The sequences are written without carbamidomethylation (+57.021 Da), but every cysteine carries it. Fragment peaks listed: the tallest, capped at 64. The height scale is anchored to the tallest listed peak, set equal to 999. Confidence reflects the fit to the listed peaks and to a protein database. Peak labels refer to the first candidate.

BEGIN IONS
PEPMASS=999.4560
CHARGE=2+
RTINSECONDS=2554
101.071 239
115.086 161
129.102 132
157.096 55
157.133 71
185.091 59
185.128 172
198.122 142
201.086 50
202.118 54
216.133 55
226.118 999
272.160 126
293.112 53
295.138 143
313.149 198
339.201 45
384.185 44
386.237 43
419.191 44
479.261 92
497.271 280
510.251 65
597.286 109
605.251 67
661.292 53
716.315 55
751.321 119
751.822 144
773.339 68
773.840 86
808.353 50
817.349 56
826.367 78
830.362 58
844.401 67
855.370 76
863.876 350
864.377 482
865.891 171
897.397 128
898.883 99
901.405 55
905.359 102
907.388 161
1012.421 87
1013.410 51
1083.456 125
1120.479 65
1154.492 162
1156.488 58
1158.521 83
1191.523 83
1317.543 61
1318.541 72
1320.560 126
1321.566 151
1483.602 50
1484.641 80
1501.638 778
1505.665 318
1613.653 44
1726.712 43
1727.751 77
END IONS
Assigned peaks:
| m/z | ion |
|---|---|
| 510.251 | y4 |
| 597.286 | y5 +S |
| 826.367 | y7 +ND |
| 897.397 | y8 +A |
| 1012.421 | y9 +D |
| 1083.456 | y10 +A |
| 1154.492 | y11 +A |
| 1317.543 | y12 +Y |
| 1501.638 | y14 +PS |
| 751.321 | y14(2+) |
| 863.876 | y16(2+) +PQ |
| 907.388 | y17(2+) +S |
| 185.128 | b2 +LA |
| 272.160 | b3 +S |
| 497.271 | b5 +PQ |
| 844.401 | b17(2+) |
| 293.112 | y2-H2O |
| 808.353 | y7-H2O |
| 855.370 | y16-NH3(2+) |
| 898.883 | y17-NH3(2+) |
| 479.261 | b5-H2O |
| 157.133 | a2 |
| 157.096 | int SP-CO |
| 185.091 | int SP |
| 198.122 | int PQ-CO |
| 201.086 | int AE |
| 216.133 | int SK |
| 226.118 | int PQ |
| 295.138 | int SPQ-H2O |
| 313.149 | int SPQ |
| 384.185 | int ASPQ |
| 419.191 | int PSYA |
| 605.251 | int PSYAAD |
| 101.071 | imm(Q) |
| 751.822 | y14(2+) iso1 |
| 864.377 | y16(2+) iso1 |
| 1318.541 | y12 iso1 |
Call: LASPQPSYAADANDSKAEY
Posterior probability: 99%
Alternative assignments: nothing close
Mods: none | Chemical formula: C86H128N22O33 | Bond coverage: 12 of 18 | Precursor neutral mass: 1996.897 Da

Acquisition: Organism of origin: Homo sapiens. Recorded for this sample: extract: whole proteome; method: triplex SILAC (light/medium/heavy), basic reversed-phase fractionation, Q Exactive; silac mix: light lenalidomide 1 uM, medium lenalidomide 10 uM, heavy DMSO; fraction: 13. Fragmented by HCD.